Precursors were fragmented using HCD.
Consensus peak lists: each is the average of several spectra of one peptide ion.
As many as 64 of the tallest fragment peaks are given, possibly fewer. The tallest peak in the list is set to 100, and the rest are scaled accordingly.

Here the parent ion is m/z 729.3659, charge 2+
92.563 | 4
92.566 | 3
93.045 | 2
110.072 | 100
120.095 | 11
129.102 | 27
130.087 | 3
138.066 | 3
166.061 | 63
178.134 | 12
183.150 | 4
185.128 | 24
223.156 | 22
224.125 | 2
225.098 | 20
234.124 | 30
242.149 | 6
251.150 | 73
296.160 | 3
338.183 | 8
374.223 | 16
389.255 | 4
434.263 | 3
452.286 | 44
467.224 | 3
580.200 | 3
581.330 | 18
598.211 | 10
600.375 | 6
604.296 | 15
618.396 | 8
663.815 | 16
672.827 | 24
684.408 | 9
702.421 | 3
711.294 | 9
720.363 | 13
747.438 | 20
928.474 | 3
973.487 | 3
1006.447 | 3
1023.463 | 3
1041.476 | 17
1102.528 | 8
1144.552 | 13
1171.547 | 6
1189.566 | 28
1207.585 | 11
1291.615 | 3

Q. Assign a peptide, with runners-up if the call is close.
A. IHSEEDER(+10)PIGR(+10), very high

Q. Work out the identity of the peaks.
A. 110.072 = imm H | 185.128 = y(1) | 223.156 = a(2) | 225.098 = HS internal | 242.149 = y(2) | 251.150 = b(2) | 296.160 = ER(+10) internal | 338.183 = b(3) | 374.223 = y(6)++ | 452.286 = y(4) | 467.224 = b(4) | 604.296 = y(10)++ | 618.396 = y(5) | 663.815 = y(11)-H2O++ | 672.827 = y(11)++ | 711.294 = b(6) | 720.363 = precursor-H2O++ | 747.438 = y(6) | 1006.447 = b(8) | 1189.566 = y(10)-H2O | 1207.585 = y(10)